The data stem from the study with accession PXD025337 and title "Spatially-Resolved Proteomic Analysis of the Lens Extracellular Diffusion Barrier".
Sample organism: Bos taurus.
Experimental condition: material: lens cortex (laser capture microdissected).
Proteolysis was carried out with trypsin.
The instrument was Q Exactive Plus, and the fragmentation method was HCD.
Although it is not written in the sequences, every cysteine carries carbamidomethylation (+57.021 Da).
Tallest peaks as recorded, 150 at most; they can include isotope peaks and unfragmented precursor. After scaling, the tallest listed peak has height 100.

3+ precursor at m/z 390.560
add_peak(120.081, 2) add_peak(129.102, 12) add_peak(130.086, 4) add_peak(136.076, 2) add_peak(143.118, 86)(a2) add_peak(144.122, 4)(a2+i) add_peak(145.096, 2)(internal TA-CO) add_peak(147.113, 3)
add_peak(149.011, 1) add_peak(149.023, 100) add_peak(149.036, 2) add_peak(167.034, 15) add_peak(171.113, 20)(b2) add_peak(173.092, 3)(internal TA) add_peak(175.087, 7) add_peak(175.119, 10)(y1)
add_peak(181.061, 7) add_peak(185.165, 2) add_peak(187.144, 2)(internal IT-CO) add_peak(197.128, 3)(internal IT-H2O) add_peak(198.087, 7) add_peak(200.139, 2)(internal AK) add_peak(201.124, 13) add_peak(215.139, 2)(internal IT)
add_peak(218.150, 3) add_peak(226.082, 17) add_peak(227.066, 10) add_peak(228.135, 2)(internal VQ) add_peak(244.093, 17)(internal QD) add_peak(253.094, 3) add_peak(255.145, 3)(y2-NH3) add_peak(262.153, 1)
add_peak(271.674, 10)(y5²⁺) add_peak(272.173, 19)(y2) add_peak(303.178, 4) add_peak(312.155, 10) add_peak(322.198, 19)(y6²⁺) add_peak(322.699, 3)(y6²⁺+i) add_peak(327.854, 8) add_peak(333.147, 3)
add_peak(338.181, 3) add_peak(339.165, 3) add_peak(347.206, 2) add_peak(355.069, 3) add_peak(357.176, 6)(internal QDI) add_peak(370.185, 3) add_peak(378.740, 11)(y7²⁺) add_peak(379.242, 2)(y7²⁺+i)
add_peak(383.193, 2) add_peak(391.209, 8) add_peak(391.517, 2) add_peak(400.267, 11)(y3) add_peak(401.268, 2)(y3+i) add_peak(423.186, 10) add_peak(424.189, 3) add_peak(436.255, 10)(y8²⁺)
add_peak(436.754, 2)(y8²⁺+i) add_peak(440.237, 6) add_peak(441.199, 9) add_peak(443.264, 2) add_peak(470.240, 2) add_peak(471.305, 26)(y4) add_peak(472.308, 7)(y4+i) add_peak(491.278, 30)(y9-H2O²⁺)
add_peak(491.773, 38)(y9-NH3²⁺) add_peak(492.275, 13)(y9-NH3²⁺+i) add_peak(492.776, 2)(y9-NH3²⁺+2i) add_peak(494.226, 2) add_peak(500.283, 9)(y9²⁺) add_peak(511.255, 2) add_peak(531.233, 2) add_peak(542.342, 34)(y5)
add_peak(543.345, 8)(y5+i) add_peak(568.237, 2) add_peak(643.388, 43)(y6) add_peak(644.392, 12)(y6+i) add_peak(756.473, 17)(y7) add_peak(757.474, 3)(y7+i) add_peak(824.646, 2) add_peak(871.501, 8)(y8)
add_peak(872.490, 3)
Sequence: AVQDITAAKPR
How sure: 0.99
Cleavages seen: 9 of 10 | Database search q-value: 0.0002 | Taxon: Bos taurus | Observed mass: 1168.658 Da